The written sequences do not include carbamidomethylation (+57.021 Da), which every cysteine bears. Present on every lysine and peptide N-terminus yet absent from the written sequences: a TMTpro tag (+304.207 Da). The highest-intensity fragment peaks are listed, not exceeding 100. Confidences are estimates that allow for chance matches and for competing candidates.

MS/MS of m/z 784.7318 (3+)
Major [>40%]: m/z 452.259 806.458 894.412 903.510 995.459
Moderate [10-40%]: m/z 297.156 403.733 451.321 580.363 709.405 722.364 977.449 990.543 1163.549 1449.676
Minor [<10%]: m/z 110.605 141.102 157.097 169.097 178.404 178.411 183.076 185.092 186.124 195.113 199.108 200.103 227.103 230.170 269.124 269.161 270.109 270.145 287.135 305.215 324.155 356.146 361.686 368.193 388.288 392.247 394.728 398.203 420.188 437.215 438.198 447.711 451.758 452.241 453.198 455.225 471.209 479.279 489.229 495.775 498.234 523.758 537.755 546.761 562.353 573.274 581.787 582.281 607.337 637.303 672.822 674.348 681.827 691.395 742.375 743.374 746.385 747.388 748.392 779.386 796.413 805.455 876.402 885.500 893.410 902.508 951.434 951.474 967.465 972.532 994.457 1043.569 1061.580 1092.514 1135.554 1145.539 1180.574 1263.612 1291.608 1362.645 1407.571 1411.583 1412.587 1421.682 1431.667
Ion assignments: 451.321: y1 +K; 580.363: y2 +E; 709.405: y3 +E; 806.458: y4 +P; 403.733: y4++; 903.510: y5 +P; 452.259: y5++; 990.543: y6 +S; 495.775: y6++; 1061.580: y7 +A; 392.247: b1 +S; 479.279: b2 +S; 607.337: b3 +Q; 722.364: b4 +D; 779.386: b5 +G; 894.412: b6 +D; 995.459: b7 +T; 1092.514: b8 +P; 1163.549: b9 +A; 1291.608: b10 +Q; 1362.645: b11 +A; 1449.676: b12 +S; 562.353: y2-H2O; 691.395: y3-H2O; 394.728: y4-H2O++; 885.500: y5-H2O; 972.532: y6-H2O; 1043.569: y7-H2O; 876.402: b6-H2O; 977.449: b7-H2O; 1145.539: b9-H2O; 1431.667: b12-H2O; 967.465: a7; 1135.554: a9; 1263.612: a10; 1421.682: a12; 141.102: int(PA-CO); 157.097: int(SP-CO); 169.097: int(PA); 185.092: int(SP); 195.113: int(PP); 199.108: int(TP); 200.103: int(AQ); 227.103: int(PE); 269.124: int(QAS-H2O); 270.145: int(TPA); 287.135: int(QAS); 297.156: int(PAQ); 324.155: int(PPE); 356.146: int(PEE); 368.193: int(PAQA); 398.203: int(TPAQ); 453.198: int(PPEE); 455.225: int(PAQAS); 305.215: intact tag
Assignment: SSQDGDTPAQASPPEEK
Confidence in the match: 99%
Mods: only the fixed ones
Elemental formula: C86[13C]14H160N22[15N]4O38
Calculated monoisotopic mass: 2351.1738 Da
Precursor error: -0.1 ppm
Explained intensity: 83%
Bonds covered: 16 of 16
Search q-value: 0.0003
Residues whose order the peaks leave open: none

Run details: The analysed material came from Homo sapiens. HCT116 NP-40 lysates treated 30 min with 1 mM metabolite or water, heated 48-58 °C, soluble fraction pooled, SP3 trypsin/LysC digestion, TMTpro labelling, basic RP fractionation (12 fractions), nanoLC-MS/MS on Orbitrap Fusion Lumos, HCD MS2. The protein sample was treated with trypsin for digestion. MS2 spectra: HCD, acquired on Orbitrap Fusion Lumos.